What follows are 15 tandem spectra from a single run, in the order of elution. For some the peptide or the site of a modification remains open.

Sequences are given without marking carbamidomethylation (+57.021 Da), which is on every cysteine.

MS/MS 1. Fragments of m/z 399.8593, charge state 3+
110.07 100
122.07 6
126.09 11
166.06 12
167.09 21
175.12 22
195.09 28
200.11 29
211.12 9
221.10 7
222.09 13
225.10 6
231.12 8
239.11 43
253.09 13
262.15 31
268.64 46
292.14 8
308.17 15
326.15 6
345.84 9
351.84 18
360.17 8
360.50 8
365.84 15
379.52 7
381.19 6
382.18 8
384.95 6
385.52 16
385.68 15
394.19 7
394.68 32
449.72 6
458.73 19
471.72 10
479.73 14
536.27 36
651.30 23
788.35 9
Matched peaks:
175.12 y1 +R
262.15 y2 +S
200.11 y3++ +H
536.27 y4 +H
268.64 y4++
651.30 y5 +D
326.15 y5++
788.35 y6 +H
394.68 y6++
479.73 y7++ +K(+42.01)
365.84 y8+++ +H
239.11 b2 +TH
382.18 y3-NH3
385.68 y6-H2O++
221.10 b2-H2O
211.12 a2
225.10 HS internal
253.09 HD internal
308.17 HK(+42.01) internal
110.07 immonium H
126.09 immonium K(ac)-NH3
Hits:
  THK(+42.01)HDHHSR isolated at M+1 - high, 90%
Matched intensity: 70%
Bond coverage: 8 of 8
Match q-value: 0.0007
Protein match: Small ribosomal subunit protein uS15 (rpsO, O86655)
Measured neutral mass: 1196.556 Da (M+1 peak)

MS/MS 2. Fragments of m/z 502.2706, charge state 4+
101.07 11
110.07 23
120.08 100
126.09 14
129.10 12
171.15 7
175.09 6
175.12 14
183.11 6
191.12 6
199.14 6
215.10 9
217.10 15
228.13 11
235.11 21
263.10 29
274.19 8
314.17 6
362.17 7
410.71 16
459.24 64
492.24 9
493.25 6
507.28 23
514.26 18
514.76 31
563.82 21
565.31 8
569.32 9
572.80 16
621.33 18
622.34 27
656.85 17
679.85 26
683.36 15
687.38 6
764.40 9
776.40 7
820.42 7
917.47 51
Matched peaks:
175.12 y1 +R
507.28 y9++
563.82 y10++ +I
621.33 y11++ +D
656.85 y12++ +A
228.13 b2 +QV
565.31 b5 +IHS
764.40 b7 +QA
101.07 a1
110.07 immonium H
126.09 immonium K(ac)-NH3
Hits:
  QVIHSQADIGRPK(+42.01)AESAR isolated at M+1 - high, 90%
Matched intensity: 24%
Bond coverage: 7 of 17
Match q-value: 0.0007
Protein match: Probable adenylyltransferase/sulfurtransferase MoeZ (SCO5178, Q9FCL0)
Measured neutral mass: 2005.053 Da (M+1 peak)

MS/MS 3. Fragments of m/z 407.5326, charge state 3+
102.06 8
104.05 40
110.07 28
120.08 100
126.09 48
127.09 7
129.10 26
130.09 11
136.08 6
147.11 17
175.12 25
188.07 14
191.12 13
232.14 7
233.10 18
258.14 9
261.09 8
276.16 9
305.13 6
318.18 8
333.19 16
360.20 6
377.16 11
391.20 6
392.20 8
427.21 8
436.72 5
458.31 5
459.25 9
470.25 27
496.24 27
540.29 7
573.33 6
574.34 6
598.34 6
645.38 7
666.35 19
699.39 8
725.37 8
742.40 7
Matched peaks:
175.12 y1 +R
232.14 y2 +G
333.19 y3 +T
470.25 y4 +H
742.40 y6 +TK(+43.01)
261.09 b2 +ME
725.37 y6-NH3
436.72 y7-NH3++
233.10 a2
102.06 immonium E
104.05 immonium M
110.07 immonium H
120.08 immonium F
Hits:
  MEAFTK(+43.01)HTGR - low, 50%
  (+43.01)-MEAFTKHTGR - very low, 25%
The fragments leave the site open.
Measured neutral mass: 1219.576 Da

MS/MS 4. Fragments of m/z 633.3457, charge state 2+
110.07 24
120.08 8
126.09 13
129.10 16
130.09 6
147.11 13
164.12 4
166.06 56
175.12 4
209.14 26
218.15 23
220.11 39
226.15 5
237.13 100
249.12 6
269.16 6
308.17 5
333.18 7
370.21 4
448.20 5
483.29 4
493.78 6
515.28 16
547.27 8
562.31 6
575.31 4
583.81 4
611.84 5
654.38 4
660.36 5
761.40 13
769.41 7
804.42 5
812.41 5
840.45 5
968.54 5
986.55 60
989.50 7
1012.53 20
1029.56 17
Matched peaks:
147.11 y1 +K
218.15 y2 +A
333.18 y3 +D
448.20 y4 +D
547.27 y5 +V
660.36 y6 +I
761.40 y7 +T
1029.56 y9 +PK(+43.01)
515.28 y9++
583.81 y10++ +H
237.13 b2 +VH
129.10 y1-H2O
130.09 y1-NH3
1012.53 y9-NH3
209.14 a2
269.16 PK(+43.01) internal
370.21 PK(+43.01)T internal
483.29 PK(+43.01)TI internal
110.07 immonium H
Hits:
  VHPK(+43.01)TIVDDAK - high, 90%
Matched intensity: 55%
Bond coverage: 9 of 10
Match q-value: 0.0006
Protein match: Membrane protein (SCO2900, Q9KZQ3)
Measured neutral mass: 1264.677 Da

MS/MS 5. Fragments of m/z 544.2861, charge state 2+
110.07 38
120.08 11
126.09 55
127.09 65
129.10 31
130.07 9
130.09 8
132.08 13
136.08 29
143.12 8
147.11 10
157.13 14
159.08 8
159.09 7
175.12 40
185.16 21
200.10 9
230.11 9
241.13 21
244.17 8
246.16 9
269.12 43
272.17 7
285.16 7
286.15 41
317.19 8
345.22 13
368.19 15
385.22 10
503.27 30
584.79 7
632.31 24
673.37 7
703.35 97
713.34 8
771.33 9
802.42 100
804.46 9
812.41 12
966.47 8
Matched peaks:
175.12 y1 +R
246.16 y2 +A
317.19 y3 +A
503.27 y4 +W
632.31 y5 +E
703.35 y6 +A
802.42 y7 +V
285.16 b2 +NK(+42.01)
126.09 immonium K(ac)-NH3
143.12 immonium K(ac)
159.09 immonium W
Hits:
  NK(+42.01)VAEWAAR isolated at M+1 - high, 90%
Matched intensity: 44%
Bond coverage: 7 of 8
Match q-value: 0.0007
Protein match: ATPase PglY (pglY, O86682)
Measured neutral mass: 1086.558 Da (M+1 peak)

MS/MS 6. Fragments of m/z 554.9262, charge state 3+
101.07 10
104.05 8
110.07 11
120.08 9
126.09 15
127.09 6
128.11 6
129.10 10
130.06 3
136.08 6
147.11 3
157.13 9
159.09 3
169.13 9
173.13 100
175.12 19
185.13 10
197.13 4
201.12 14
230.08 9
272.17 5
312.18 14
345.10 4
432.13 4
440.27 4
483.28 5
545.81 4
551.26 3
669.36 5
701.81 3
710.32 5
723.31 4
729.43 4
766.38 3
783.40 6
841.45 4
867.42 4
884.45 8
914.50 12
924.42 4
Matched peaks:
175.12 y1 +R
312.18 y2 +H
483.28 y3 +K(+43.01)
669.36 y4 +W
783.40 y5 +N
884.45 y6 +T
201.12 b2 +TV
766.38 y5-NH3
867.42 y6-NH3
551.26 y8-NH3++
723.31 y11-NH3++
173.13 a2
230.08 ND internal
345.10 NDD internal
432.13 NDDS internal
110.07 immonium H
120.08 immonium F
159.09 immonium W
Hits:
  TVNDDSFTNWK(+43.01)HR - high, 90%
Matched intensity: 61%
Bond coverage: 7 of 12
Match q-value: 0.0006
Protein match: Glyceraldehyde-3-phosphate dehydrogenase (gap2, Q9FC43)
Measured neutral mass: 1661.757 Da

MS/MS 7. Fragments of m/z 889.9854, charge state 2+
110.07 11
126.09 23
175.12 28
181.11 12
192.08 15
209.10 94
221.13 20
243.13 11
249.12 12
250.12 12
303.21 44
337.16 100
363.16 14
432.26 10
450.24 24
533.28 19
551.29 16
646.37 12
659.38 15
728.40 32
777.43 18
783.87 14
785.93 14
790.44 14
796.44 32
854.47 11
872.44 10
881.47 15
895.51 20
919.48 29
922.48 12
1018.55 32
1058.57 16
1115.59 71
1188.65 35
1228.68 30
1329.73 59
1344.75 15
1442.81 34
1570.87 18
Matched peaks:
175.12 y1 +R
303.21 y2 +K
790.44 y7
919.48 y8 +E
1018.55 y9 +V
1188.65 y10 +K(+42.01)
1344.75 y12 +GV
249.12 b2 +TF
363.16 b3 +N
221.13 a2
126.09 immonium K(ac)-NH3
Hits:
  TFNAGVK(+42.01)VETATVDKR isolated at M+1 - high, 90%
Matched intensity: 26%
Bond coverage: 9 of 15
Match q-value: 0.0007
Protein match: Elongation factor P (efp, Q9KXQ9)
Measured neutral mass: 1777.956 Da (M+1 peak)

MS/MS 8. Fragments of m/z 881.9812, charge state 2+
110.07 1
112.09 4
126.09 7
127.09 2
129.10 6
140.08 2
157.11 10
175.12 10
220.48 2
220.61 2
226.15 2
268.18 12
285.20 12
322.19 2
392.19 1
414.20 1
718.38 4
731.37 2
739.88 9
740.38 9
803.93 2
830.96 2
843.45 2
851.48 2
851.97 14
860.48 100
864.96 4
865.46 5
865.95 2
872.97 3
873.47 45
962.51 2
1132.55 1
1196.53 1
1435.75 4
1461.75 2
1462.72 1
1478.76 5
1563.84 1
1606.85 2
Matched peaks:
175.12 y1 +R
322.19 y2 +F
1478.76 y13
739.88 y13++
1606.85 y14 +K
803.93 y14++
285.20 b2 +RK
157.11 y1-H2O
392.19 y3-NH3
731.37 y13-NH3++
268.18 b2-NH3
872.97 p-H2O++
873.47 p-NH3++
112.09 immonium R-NH3
740.38 y13++ iso1
Hits:
  RKPPFGIAQMGK(+43.01)SFR - low, 40%
Measured neutral mass: 1761.948 Da

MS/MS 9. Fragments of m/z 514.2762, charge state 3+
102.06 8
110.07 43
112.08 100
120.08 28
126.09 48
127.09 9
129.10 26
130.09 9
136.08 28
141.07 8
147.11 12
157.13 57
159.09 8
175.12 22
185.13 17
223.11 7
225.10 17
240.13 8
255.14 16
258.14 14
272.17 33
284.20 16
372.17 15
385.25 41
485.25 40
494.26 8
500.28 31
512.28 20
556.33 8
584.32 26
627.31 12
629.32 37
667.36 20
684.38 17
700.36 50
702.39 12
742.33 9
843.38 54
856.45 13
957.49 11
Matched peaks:
175.12 y1 +R
272.17 y2 +P
385.25 y3 +I
500.28 y4 +D
629.32 y5 +E
700.36 y6 +A
856.45 y7 +K(+27.99)
957.49 y8 +T
225.10 b2 +HS
372.17 b3 +F
485.25 b4 +L
584.32 b5 +V
255.14 y2-NH3
667.36 b6-H2O
556.33 a5
240.13 TK(+27.99)-H2O internal
258.14 TK(+27.99) internal
102.06 immonium E
110.07 immonium H
120.08 immonium F
Hits:
  HSFLVTK(+27.99)AEDIPR - high, 90%
Matched intensity: 50%
Bond coverage: 11 of 12
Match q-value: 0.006
Protein match: Acetolactate synthase (ilvB, Q9Z567)
Measured neutral mass: 1539.807 Da

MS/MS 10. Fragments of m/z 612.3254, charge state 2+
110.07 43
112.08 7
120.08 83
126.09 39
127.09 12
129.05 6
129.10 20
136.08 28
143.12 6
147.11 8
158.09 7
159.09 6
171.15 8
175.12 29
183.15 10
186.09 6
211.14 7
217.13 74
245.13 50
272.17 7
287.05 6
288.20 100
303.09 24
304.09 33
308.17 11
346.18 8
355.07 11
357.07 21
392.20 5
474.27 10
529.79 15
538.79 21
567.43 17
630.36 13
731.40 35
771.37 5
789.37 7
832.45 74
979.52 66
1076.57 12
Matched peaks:
175.12 y1 +R
288.20 y2 +L
474.27 y4 +AD
630.36 y5 +K(+27.99)
731.40 y6 +T
832.45 y7 +T
979.52 y8 +F
1076.57 y9 +P
538.79 y9++
245.13 b2 +FP
392.20 b3 +F
158.09 y1-NH3
529.79 y9-H2O++
217.13 a2
346.18 PFT internal
120.08 immonium F
Hits:
  FPFTTK(+27.99)ADLR - high, 90%
Matched intensity: 63%
Bond coverage: 8 of 9
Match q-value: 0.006
Protein match: Phenylacetate-coenzyme A ligase (paaK, Q93JC7)
Measured neutral mass: 1222.636 Da

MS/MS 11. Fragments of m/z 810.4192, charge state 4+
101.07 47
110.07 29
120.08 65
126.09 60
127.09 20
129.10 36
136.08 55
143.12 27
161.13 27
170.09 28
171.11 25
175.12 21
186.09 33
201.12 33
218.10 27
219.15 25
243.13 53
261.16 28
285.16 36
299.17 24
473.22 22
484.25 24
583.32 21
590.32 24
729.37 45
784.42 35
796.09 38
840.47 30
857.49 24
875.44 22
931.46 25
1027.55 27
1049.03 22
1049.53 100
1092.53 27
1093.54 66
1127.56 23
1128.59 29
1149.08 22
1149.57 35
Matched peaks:
840.47 y8
1149.08 y23++
171.11 b2 +VA
299.17 b3 +Q
484.25 b5 +GQ
583.32 b6 +V
129.10 y1-H2O
1128.59 y11-NH3
143.12 a2
285.16 GQV internal
101.07 immonium Q
110.07 immonium H
120.08 immonium F
136.08 immonium Y
Hits:
  VAQGQVIFVNSGSGLNAHAGWAAYGASK(+43.01)HGLK - very low, 35%
Measured neutral mass: 3237.648 Da

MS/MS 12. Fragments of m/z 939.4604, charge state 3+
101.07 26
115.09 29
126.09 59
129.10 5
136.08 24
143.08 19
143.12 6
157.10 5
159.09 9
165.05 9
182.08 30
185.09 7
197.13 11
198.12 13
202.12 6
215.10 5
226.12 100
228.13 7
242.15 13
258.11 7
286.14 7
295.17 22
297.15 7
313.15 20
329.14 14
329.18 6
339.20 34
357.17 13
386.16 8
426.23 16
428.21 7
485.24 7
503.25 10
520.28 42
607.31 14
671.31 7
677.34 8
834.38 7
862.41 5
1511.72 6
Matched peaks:
182.08 y1 +Y
295.17 y2 +L
520.28 y4 +PQ
607.31 y5 +S
143.08 b2 +AA
242.15 b3 +V
357.17 b4 +D
428.21 b5 +A
485.24 b6 +G
671.31 b7 +W
834.38 b8 +Y
503.25 y4-NH3
115.09 a2
329.18 a4
286.14 AVD internal
313.15 SPQ internal
339.20 PQL internal
426.23 SPQL internal
677.34 PHTNQV internal
101.07 immonium Q
126.09 immonium K(ac)-NH3
136.08 immonium Y
143.12 immonium K(ac)
159.09 immonium W
Hits:
  AAVDAGWYPHTNQVGQTGK(+42.01)SVSPQLY - high, 90%
Matched intensity: 67%
Bond coverage: 11 of 25
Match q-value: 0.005
Protein match: Electron transfer flavoprotein, alpha subunit (SCO1081, Q9K418)
Measured neutral mass: 2815.359 Da

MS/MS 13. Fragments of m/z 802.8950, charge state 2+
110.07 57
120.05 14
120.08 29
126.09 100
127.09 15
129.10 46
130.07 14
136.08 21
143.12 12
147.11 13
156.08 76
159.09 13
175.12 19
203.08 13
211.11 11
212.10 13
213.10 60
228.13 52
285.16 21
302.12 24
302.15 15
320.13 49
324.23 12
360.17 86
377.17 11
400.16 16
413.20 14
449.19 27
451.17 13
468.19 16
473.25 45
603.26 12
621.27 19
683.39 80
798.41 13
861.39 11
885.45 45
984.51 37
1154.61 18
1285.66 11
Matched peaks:
156.08 y1 +H
213.10 y2 +G
360.17 y3 +F
473.25 y4 +I
683.39 y6 +PI
798.41 y7 +D
885.45 y8 +S
984.51 y9 +V
1154.61 y10 +K(+42.01)
1285.66 y11 +M
320.13 b3 +ATM(+15.99)
451.17 b4 +M
621.27 b5 +K(+42.01)
302.12 b3-H2O
603.26 b5-H2O
302.15 MK(+42.01) internal
324.23 PII internal
413.20 SDPI internal
449.19 M(+15.99)MK(+42.01) internal
110.07 immonium H
120.08 immonium F
126.09 immonium K(ac)-NH3
143.12 immonium K(ac)
Hits:
  ATM(+15.99)MK(+42.01)VSDPIIFGH - very high, 99%
Matched intensity: 73%
Bond coverage: 10 of 13
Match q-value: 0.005
Protein match: Isocitrate dehydrogenase [NADP] (idh, Q9KZF3)
Measured neutral mass: 1603.775 Da

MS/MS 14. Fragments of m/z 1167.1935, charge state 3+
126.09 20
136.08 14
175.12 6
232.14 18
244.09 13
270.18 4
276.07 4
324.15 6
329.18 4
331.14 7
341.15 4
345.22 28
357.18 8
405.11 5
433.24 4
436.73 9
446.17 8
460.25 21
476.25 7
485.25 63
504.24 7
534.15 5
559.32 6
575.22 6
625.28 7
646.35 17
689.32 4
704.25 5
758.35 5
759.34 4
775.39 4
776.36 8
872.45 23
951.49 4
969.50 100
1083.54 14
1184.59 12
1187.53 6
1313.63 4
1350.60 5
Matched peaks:
175.12 y1 +R
232.14 y2 +G
345.22 y3 +L
460.25 y4 +D
559.32 y5 +V
646.35 y6 +S
775.39 y7 +E
872.45 y8 +P
436.73 y8++
969.50 y9 +P
485.25 y9++
1083.54 y10 +N
1184.59 y11 +T
1313.63 y12 +E
244.09 b3 +N(+0.98)GA
357.18 b4 +L
504.24 b5 +F
689.32 b7 +GQ
776.36 b8 +S
1187.53 b12
1350.60 b13 +Y
951.49 y9-H2O
476.25 y9-H2O++
758.35 b8-H2O
329.18 a4
270.18 VK(+42.01) internal
276.07 CD internal
324.15 PPE internal
331.14 K(+42.01)C internal
341.15 PDQ internal
405.11 CDE internal
433.24 YVK(+42.01) internal
446.17 K(+42.01)CD internal
534.15 CDEE internal
575.22 K(+42.01)CDE internal
625.28 PPESVD internal
126.09 immonium K(ac)-NH3
136.08 immonium Y
Hits:
  N(+0.98)GALFGQSPDQAYYVK(+42.01)CDEETNPPESVDLGR - high, 90%
Matched intensity: 98%
Bond coverage: 19 of 30
Protein match: Phage tail sheath family protein (SCO4253, Q9L0N8)
Measured neutral mass: 3498.559 Da

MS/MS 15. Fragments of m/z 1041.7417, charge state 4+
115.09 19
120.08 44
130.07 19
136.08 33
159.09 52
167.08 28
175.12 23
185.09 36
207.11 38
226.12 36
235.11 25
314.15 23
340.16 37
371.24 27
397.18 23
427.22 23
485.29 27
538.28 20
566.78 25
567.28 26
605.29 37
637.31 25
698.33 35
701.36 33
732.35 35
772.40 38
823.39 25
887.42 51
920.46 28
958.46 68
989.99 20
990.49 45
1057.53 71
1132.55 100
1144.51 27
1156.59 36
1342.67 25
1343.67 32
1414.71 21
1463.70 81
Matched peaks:
605.29 y5
920.46 y8 +TTL
1132.55 y10 +PD
566.78 y10++
1463.70 y13 +PSF
732.35 y13++
235.11 b2 +YA
538.28 b14+++
314.15 b3-H2O
207.11 a2
167.08 PS-H2O internal
185.09 PS internal
226.12 PQ internal
340.16 PQN internal
427.22 PSLE internal
120.08 immonium F
136.08 immonium Y
567.28 y10++ iso1
Hits:
  YAPSLEGVDPK(+42.01)HIYEAMQTGPQNMPSFPDTTLSEQNK isolated at M+1 - low, 60%
Measured neutral mass: 4162.938 Da (M+1 peak)

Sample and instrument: Biological source: Streptomyces coelicolor. Mycelium from TSB with 50 mM glucose was lysed in urea buffer with deacetylase inhibitors, TCA-precipitated and trypsin-digested. Acetyl- or succinyl-lysine peptides were enriched with antibody beads and run by nanoLC-MS/MS, data-dependent top 20, on a Q Exactive Orbitrap. The sample: strain: M145; material: mycelium cells; medium: TSB with 50 mM glucose; time: log phase, 2 days. Proteins were proteolysed with trypsin. Fragmentation: HCD; instrument: Q Exactive HF-X.